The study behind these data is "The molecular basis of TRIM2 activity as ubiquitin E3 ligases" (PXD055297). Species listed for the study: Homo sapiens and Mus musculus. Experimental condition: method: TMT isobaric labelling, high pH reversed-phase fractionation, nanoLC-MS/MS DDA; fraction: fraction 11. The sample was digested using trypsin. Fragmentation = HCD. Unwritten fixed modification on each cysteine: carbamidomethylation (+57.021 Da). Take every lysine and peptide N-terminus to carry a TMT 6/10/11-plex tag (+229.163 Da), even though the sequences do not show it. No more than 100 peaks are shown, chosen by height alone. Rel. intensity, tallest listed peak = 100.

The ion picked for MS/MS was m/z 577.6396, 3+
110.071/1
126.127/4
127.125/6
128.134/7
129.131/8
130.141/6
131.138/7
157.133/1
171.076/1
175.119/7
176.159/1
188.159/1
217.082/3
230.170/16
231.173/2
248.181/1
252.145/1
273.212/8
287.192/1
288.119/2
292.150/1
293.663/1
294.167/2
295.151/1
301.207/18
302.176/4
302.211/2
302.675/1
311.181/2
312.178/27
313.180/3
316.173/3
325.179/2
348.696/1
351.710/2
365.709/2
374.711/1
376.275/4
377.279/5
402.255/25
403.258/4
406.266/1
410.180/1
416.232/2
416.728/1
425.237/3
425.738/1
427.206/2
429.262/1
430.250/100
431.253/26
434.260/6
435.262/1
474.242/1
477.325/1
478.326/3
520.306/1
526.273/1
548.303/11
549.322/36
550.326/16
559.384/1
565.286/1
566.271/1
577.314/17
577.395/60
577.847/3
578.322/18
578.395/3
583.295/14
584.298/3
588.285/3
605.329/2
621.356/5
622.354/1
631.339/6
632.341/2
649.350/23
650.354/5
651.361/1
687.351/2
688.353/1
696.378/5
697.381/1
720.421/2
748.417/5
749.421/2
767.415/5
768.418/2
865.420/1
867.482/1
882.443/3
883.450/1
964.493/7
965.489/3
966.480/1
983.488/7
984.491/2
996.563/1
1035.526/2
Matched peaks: 110.071 imm(H), 126.127 reporter ion, 127.125 reporter ion, 128.134 reporter ion, 129.131 reporter ion, 130.141 reporter ion, 131.138 reporter ion, 175.119 y1, 230.170 tag ion, 231.173 tag ion iso1, 287.192 b1, 288.119 internal-TDA, 292.150 y5^2+, 294.167 y2-18, 295.151 y2-17, 312.178 y2, 313.180 y2 iso1, 348.696 y6^2+, 406.266 a2, 410.180 y3-17, 427.206 y3, 434.260 b2, 435.262 b2 iso1, 520.306 a3, 526.273 y4, 548.303 b3, 565.286 y5-18, 566.271 y5-17, 583.295 y5, 584.298 y5 iso1, 621.356 a4, 622.354 a4 iso1, 631.339 b4-18, 632.341 b4-18 iso1, 649.350 b4, 650.354 b4 iso1, 651.361 b4 iso2, 696.378 y6, 697.381 y6 iso1, 720.421 a5, 748.417 b5, 749.421 b5 iso1, 767.415 y7, 768.418 y7 iso1, 865.420 y8-17, 882.443 y8, 883.450 y8 iso1, 964.493 b7, 965.489 b7 iso1, 983.488 y9, 984.491 y9 iso1, 1035.526 b8
ID: GFNTVTDAIGVDHR
Probability correct: 0.99
Not ruled out: none found
Elemental formula: C72[13C]4H120N21[15N]O24; Monoisotopic mass: 1729.8950 Da; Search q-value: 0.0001; From protein: Dihydroorotate dehydrogenase (quinone), mitochondrial (Dhodh, O35435); Position in protein: 381-394; Species: Mus musculus; Precursor neutral mass: 1729.897 Da